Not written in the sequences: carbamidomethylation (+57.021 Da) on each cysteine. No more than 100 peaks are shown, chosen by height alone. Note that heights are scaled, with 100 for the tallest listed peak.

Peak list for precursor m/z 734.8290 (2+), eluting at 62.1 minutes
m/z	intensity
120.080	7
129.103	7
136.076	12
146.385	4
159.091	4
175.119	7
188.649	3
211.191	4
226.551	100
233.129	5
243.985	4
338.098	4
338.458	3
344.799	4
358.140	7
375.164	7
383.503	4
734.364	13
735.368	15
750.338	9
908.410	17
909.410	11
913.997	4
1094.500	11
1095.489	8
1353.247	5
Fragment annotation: 175.119 y1 +R | 750.338 y6 | 908.410 y8 +GT | 1094.500 y9 +W | 375.164 b3 +NPY | 358.140 b3-NH3 | 120.080 imm. F | 136.076 imm. Y | 159.091 imm. W | 909.410 y8 M+1
Suggested sequence: NPYWGTPDDTFR
Assignment confidence: 0.90
PTMs: none; Bonds covered: 4 of 11; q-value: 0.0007; Observed mass: 1467.643 Da; Residues the ladder does not order: N1-Y3, G5-T6, P7-F11

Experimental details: Origin (species): Fomitopsis pinicola. Protease used: trypsin. Note that the instrument was Orbitrap Exploris 480.